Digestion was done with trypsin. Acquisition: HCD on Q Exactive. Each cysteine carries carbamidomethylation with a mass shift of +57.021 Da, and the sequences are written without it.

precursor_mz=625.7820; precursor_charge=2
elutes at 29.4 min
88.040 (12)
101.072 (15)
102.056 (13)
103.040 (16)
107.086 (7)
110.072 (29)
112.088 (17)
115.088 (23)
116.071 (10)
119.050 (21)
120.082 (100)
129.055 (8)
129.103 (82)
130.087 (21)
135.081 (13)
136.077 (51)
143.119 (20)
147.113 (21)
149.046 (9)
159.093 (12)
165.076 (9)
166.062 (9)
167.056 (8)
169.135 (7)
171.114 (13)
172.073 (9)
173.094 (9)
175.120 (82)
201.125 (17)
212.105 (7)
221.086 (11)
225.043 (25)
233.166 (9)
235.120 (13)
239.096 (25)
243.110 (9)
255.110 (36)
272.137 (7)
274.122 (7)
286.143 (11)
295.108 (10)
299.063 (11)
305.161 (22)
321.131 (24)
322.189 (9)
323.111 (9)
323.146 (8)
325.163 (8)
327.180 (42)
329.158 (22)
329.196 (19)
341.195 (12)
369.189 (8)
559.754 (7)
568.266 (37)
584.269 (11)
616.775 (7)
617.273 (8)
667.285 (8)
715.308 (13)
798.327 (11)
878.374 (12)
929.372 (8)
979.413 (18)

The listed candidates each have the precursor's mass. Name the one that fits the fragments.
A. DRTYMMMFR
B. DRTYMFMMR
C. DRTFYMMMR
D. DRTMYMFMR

DRTYMMMFR, labeled A. b and y ions that find a matching peak: 11 for A, 8 for B, 5 for C and 8 for D.

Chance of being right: 99%
Labelled peaks: {"88.040": "a1", "112.088": "imm. R-17", "120.082": "imm. F", "136.077": "imm. Y", "175.120": "y1", "255.110": "b2-17", "272.137": "b2", "305.161": "y2-17", "322.189": "y2", "559.754": "y8-17^2", "568.266": "y8^2", "584.269": "y4", "616.775": "parent-18^2", "617.273": "parent-17^2", "667.285": "b5", "715.308": "y5", "798.327": "b6", "878.374": "y6", "929.372": "b7", "979.413": "y7"}